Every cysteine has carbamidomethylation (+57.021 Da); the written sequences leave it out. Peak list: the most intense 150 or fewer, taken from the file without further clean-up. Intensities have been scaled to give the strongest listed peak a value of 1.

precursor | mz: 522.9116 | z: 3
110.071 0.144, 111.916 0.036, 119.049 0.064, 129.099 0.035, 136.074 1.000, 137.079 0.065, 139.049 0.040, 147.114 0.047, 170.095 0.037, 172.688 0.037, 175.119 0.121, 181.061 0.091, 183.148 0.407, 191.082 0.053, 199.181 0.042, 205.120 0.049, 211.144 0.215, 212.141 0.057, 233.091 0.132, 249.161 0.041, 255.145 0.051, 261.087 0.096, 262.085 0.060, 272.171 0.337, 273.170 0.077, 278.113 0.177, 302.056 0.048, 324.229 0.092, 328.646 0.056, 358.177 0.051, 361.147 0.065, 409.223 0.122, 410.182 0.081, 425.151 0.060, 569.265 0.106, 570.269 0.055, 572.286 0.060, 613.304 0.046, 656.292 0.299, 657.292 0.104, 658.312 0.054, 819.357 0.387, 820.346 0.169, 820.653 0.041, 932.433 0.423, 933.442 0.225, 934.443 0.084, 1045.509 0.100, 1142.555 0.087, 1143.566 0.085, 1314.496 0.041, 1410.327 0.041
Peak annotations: 175.119: y1 +R | 272.171: y2 +P | 409.223: y3 +H | 205.120: y3^2+ | 569.265: y4 +C | 656.292: y5 +S | 328.646: y5^2+ | 819.357: y6 +Y | 410.182: y6^2+ | 932.433: y7 +L | 1045.509: y8 +I | 1142.555: y9 +P | 278.113: b2 +YN | 425.151: b3 +M(+15.99) | 255.145: y2-NH3 | 261.087: b2-NH3 | 361.147: b3-CH4SO | 183.148: PI-CO internal | 211.144: PI internal | 262.085: NM(+15.99) internal | 324.229: PIL internal | 358.177: M(+15.99)PI internal | 110.071: imm H | 136.074: imm Y | 137.079: imm Y iso1 | 570.269: y4 iso1 | 657.292: y5 iso1 | 933.442: y7 iso1 | 934.443: y7 iso2 | 1143.566: y9 iso1
Likeliest peptide: YNM(+15.99)PILYSCHPR
How sure: firm
Molecular formula: C69H103N19O19S2
Monoisotopic mass: 1565.7119 Da
Precursor error: +0.7 ppm
Matched intensity: 80%
Protein's organism: Streptococcus pneumoniae
Observed mass: 1565.713 Da

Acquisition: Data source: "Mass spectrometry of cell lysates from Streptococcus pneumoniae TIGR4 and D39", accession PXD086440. Species in the dataset: Streptococcus pneumoniae TIGR4 and Streptococcus pneumoniae D39. Peptides were produced with trypsin as the protease. The mass spectrometer was Q Exactive HF.